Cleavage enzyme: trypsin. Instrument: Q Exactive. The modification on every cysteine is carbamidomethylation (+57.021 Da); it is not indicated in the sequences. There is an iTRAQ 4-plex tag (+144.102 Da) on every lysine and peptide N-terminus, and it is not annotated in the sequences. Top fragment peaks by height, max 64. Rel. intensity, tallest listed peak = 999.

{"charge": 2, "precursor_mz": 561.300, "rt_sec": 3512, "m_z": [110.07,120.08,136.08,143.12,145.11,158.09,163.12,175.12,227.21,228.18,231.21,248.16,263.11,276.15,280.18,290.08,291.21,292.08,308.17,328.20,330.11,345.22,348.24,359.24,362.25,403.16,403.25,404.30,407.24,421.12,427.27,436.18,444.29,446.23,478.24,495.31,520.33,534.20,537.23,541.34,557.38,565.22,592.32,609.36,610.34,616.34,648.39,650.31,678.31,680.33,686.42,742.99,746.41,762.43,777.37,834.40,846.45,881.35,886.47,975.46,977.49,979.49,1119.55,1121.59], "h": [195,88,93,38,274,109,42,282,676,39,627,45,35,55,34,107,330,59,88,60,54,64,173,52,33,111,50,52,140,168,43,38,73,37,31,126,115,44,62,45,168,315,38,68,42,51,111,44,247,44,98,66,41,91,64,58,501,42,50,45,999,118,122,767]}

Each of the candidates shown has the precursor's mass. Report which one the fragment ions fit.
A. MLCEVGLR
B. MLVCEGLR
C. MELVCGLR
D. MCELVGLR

MCELVGLR, listed as D.

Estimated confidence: confident, 99%
Annotated peaks:
145.11  whole tag
158.09  y1-NH3
175.12  y1
248.16  a1
276.15  b1
328.20  y3-NH3
345.22  y3
403.16  int. CEL
427.27  y4-NH3
436.18  b2
444.29  y4
537.23  a3
557.38  y5
565.22  b3
650.31  a4
678.31  b4
686.42  y6
777.37  b5
834.40  b6
846.45  y7
1121.59  p
Probable second peptide in the scan: YVIQNVAHNFGK, charge 3, m/z 559.98; its peaks: y1 291.21, y2 348.24, b2 407.24, y3 495.31, b3 520.33, b4 648.39, y5 746.41, b5 762.43